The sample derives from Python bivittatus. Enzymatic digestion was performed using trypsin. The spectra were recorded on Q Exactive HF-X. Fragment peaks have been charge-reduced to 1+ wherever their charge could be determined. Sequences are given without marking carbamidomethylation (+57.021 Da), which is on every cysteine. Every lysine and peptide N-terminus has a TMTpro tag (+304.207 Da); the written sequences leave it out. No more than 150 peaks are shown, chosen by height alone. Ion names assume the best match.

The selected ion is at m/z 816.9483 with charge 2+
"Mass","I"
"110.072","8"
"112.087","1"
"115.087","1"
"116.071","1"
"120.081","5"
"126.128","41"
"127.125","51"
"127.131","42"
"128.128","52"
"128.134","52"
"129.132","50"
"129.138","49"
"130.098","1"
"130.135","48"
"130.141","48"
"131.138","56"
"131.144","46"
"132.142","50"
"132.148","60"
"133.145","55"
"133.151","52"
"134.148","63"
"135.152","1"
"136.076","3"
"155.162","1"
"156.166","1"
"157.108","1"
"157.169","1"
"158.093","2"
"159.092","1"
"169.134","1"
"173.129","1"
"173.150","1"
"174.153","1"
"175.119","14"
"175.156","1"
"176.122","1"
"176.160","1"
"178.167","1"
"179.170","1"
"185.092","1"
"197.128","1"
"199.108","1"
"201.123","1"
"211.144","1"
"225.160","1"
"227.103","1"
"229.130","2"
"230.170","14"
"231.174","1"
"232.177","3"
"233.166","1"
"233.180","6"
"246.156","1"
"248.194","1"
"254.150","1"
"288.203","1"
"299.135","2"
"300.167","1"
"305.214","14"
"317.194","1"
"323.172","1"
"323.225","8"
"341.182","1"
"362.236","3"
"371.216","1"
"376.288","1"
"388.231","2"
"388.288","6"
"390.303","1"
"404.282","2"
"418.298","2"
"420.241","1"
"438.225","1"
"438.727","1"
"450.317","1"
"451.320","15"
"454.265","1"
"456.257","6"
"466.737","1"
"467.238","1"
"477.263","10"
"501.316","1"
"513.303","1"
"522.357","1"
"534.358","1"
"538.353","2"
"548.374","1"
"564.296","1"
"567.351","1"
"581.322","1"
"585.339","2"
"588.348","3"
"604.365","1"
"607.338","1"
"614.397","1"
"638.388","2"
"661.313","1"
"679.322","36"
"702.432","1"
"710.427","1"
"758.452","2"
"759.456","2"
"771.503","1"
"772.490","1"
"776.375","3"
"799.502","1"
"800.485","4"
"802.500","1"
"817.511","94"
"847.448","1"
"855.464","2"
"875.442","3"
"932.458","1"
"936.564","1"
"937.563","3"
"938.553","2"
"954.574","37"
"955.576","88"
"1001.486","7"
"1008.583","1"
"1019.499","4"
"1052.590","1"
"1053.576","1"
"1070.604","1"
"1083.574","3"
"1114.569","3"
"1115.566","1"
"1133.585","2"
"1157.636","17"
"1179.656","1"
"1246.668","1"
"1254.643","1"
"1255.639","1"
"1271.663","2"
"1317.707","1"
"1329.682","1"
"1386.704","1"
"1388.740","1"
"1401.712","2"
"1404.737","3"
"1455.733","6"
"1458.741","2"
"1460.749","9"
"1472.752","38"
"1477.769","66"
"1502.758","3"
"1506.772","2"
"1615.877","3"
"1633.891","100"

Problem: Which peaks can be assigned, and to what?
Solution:
- y1 +R, 175.119
- y2 +A, 246.156
- y3 +A, 317.194
- y4 +A, 388.231
- y5 +L, 501.316
- y6 +L, 614.397
- y8 +GS, 758.452
- y10 +PV, 954.574
- y13 +DSD, 1271.663
- b1 +G, 362.236
- b2 +D, 477.263
- b3 +S, 564.296
- b4 +D, 679.322
- b5 +P, 776.375
- b6 +V, 875.442
- b7 +G, 932.458
- b8 +S, 1019.499
- y1-H2O, 157.108
- y1-NH3, 158.093
- y2-NH3, 229.130
- y3-NH3, 300.167
- y8-NH3++, 371.216
- y10-H2O, 936.564
- y13-NH3, 1254.643
- b4-H2O, 661.313
- b8-H2O, 1001.486
- b9-H2O, 1114.569
- a6, 847.448
- internal PVG, 254.150
- internal PVGS, 341.182
- internal PVGSL, 454.265
- internal PVGSLL, 567.351
- R-NH3 immonium, 112.087
- whole tag, 305.214
- reporter, 126.128
- reporter, 127.125
- reporter, 127.131
- reporter, 128.128
- reporter, 128.134
- reporter, 129.132
- reporter, 129.138
- reporter, 130.135
- reporter, 130.141
- reporter, 131.138
- reporter, 131.144
- reporter, 132.142
- reporter, 132.148
- reporter, 133.145
- reporter, 133.151
- reporter, 134.148
- reporter, 135.152
- y1 iso1, 176.122
- b9-H2O iso1, 1115.566

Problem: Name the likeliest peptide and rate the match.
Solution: GDSDPVGSLLAAAR
P(correct): 99%

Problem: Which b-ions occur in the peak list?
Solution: b1, b2, b3, b4, b5, b6, b7 and b8.

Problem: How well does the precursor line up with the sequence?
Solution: Compared with the calculated m/z (816.9474), the error amounts to +1.0 ppm.